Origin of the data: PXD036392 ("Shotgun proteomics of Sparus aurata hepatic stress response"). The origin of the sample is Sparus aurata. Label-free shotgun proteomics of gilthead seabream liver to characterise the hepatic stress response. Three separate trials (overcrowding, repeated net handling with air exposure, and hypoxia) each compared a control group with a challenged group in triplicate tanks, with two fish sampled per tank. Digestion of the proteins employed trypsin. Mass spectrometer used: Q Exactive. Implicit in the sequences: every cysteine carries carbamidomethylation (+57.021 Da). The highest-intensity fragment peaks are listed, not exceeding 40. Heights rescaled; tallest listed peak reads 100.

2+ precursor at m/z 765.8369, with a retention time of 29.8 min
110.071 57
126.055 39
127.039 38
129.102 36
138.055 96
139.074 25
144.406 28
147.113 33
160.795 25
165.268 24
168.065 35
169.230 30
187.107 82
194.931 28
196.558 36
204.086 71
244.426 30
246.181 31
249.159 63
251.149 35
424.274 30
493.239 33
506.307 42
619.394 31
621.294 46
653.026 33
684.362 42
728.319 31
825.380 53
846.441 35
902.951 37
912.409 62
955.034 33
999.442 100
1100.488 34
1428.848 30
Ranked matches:
1) DVDTTSSGFQGSSSR, probability 0.90
Modifications: none | Monoisotopic mass: 1529.6594 Da | Precursor error: -0.1 ppm | Bond coverage: 6 of 14 | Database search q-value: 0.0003 | Protein match: Proline-rich coiled-coil 2A (prrc2a, A0A671WYK0) | Protein positions: 1363-1377 | Observed mass: 1529.659 Da
Assignments: y10 (999.442), a2 (187.107), y9 (912.409), y8 (825.380), y6 (621.294), y11 (1100.488), y5 (493.239)